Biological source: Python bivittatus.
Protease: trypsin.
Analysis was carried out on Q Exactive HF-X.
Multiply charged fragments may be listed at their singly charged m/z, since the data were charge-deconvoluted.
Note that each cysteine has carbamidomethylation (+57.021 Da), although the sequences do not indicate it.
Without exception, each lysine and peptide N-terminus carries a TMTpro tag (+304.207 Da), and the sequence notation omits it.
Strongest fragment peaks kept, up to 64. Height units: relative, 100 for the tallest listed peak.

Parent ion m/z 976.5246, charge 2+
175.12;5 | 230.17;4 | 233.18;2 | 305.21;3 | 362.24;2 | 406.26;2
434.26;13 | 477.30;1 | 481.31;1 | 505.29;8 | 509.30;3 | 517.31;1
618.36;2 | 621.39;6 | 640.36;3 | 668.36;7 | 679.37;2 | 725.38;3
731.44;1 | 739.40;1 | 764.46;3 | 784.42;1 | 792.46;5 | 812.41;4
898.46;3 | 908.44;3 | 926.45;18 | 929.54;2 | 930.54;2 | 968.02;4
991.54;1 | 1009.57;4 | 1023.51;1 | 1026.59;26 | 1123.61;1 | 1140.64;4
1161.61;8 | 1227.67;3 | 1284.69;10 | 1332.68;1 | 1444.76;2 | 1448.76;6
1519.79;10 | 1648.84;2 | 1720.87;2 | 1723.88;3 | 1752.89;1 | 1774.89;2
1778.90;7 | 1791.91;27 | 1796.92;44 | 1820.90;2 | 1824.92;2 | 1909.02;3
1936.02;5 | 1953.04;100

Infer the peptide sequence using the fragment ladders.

Neutral mass 1951.035 Da (precursor m/z 976.5246, 2+).

y ladder, read from the C-terminal end, beginning with water plus a proton (19.018):
y1 175.12: +156.10 = R
y(n) 517.31: +342.19 = tentatively R + W, order unknown
y(n) 618.36: +101.05 = T
y(n) 731.44: +113.08 = L/I
y(n) 929.54: +198.10 = tentatively P + T, order unknown
y(n) 1026.59: +97.05 = P
y(n) 1140.64: +114.05 = N
y(n) 1227.67: +87.03 = S
y(n) 1284.69: +57.02 = G
From the last y ion up to MH+: 667.35 = residues left unassigned

b ions: N-terminus first, starting mass one proton (1.007):
b1 434.26: +433.25 = E with the terminal +304.21
b2 505.29: +71.03 = A
b3 668.36: +163.07 = Y
b4 725.38: +57.02 = G
b5 812.41: +87.03 = S
b6 926.45: +114.04 = N
b7 1023.51: +97.06 = P

From these steps alone: EAYGSNP<198.10>LT<342.19>R. Any L could be I.

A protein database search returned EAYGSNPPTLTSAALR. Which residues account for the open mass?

The gap of 198.10 is PT, calculated 198.100.
The gap of 342.19 is SAAL, calculated 342.190.
The peptide's calculated mass is 1951.034 Da.

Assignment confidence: confident
Peaks accounted for: 175.12 y1; 517.31 y5; 618.36 y6; 731.44 y7; 929.54 y9; 1026.59 y10; 1140.64 y11; 1227.67 y12; 1284.69 y13; 434.26 b1; 505.29 b2; 668.36 b3; 725.38 b4; 812.41 b5; 926.45 b6; 1023.51 b7; 1009.57 y10-NH3; 1123.61 y11-NH3; 908.44 b6-H2O; 406.26 a1; 477.30 a2; 640.36 a3; 784.42 a5; 898.46 a6; 968.02 parent-NH3^2; 305.21 intact tag